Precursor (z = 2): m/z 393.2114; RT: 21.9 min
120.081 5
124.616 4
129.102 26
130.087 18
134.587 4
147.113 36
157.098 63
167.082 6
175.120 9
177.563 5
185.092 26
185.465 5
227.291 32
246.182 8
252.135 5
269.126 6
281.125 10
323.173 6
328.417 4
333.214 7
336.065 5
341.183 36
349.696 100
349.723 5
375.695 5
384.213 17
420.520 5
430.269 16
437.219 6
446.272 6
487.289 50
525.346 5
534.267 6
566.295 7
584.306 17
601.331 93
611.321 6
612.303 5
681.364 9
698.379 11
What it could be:
1. SPNGPSVK (confident)
Mods: none
Calculated mass: 784.4079 Da
Intensity explained: 78%
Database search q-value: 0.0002
Measured neutral mass: 784.408 Da
Peak annotations:
129.102 y1-H2O
130.087 y1-NH3
147.113 y1
157.098 a2
167.082 b2-H2O
185.092 b2
246.182 y2
269.126 int(PNG)
281.125 b3-H2O
333.214 y3
341.183 y7-NH3(2+)
349.696 y7(2+)
430.269 y4
487.289 y5
584.306 y6-NH3
601.331 y6
681.364 y7-NH3
698.379 y7

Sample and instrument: Sample source (organism): Arabidopsis thaliana. The sample: strain: Col-0; material: seedlings, 7-day-old; extract: streptavidin pull-down of biotinylated proteins, on-bead trypsin digest. Cleavage enzyme: trypsin. Instrument and fragmentation method: Orbitrap Exploris 480, HCD.